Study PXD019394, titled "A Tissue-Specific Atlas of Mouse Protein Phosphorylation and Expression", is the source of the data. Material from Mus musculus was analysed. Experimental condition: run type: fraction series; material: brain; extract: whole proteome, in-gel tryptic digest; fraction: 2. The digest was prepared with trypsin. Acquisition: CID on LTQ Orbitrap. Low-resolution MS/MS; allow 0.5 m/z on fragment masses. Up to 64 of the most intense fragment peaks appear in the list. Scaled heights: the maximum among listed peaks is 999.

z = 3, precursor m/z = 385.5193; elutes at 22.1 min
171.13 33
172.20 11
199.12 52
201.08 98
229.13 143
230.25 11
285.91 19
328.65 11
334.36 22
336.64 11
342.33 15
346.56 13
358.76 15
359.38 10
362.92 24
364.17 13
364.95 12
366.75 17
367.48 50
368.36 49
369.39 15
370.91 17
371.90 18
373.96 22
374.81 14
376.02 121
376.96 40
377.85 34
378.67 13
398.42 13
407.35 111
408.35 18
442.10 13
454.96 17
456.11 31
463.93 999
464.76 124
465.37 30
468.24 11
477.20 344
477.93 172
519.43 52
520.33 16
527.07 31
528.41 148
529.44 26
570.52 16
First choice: VELAEEDHGR
Estimated confidence: confident
Modifications: none
Formula: C47H75N15O19
Monoisotopic mass: 1153.5364 Da
Mass error: -0.3 ppm
Bonds covered: 3 of 9
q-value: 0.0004
Protein: Serine/threonine-protein kinase WNK2 (Wnk2, Q3UH66)
Protein positions: 461-470
Taxon: Mus musculus
Stretches of unproven order: A4-R10
Assignments: a2 at 201.08 | b2 at 229.13 | y7²⁺ at 407.35 | y8²⁺ at 463.93 | y9²⁺ at 528.41